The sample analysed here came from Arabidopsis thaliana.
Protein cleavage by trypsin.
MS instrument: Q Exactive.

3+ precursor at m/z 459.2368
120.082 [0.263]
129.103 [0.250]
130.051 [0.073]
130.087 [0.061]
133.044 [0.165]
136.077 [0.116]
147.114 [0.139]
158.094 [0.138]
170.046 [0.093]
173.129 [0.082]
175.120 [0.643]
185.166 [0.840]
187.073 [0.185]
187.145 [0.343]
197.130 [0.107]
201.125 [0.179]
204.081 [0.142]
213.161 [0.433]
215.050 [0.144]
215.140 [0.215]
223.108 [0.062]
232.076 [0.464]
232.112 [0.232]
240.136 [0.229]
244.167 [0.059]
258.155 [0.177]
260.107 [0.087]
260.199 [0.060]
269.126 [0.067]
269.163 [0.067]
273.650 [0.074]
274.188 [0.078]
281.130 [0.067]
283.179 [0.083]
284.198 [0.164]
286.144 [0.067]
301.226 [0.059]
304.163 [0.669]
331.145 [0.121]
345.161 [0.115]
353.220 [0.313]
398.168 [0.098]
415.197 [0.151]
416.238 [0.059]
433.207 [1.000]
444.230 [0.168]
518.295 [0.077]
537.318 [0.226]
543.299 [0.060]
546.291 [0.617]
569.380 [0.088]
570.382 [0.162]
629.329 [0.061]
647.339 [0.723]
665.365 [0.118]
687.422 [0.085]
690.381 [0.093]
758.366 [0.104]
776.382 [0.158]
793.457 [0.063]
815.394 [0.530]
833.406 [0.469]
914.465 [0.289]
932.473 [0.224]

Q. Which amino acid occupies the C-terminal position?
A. Arginine, symbol R.

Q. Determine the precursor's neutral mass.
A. The m/z less the proton mass (1.00728), all multiplied by 3, is 1374.689 Da.

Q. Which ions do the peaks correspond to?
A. 175.120 y1 | 304.163 y2 | 433.207 y3 | 546.291 y4 | 273.650 y4^2+ | 647.339 y5 | 776.382 y6 | 833.406 y7 | 932.473 y8 | 213.161 b2 | 284.198 b3 | 444.230 b4 | 543.299 b5 | 158.094 y1-NH3 | 415.197 y3-H2O | 629.329 y5-H2O | 758.366 y6-H2O | 815.394 y7-H2O | 914.465 y8-H2O | 185.166 a2 | 416.238 a4 | 187.073 internal GE | 187.145 internal TL-CO | 197.130 internal TL-H2O | 204.081 internal AC[Carbamidomethyl]-CO | 215.140 internal TL | 232.076 internal AC[Carbamidomethyl] | 232.112 internal C[Carbamidomethyl]V-CO | 260.107 internal C[Carbamidomethyl]V | 286.144 internal VGE | 331.145 internal AC[Carbamidomethyl]V | 345.161 internal IAC[Carbamidomethyl] | 133.044 imm. C(cam)

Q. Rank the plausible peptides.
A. VIAC[Carbamidomethyl]VGETLEER
Certainty: 99%
Could also be: nothing close

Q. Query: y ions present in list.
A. y1, y2, y3, y4, y5, y6, y7 and y8.

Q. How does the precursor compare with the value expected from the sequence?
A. The m/z calculates to 459.2344, so the error is +5.3 ppm.

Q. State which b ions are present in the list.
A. b2, b3, b4 and b5.

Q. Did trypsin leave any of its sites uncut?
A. There are none.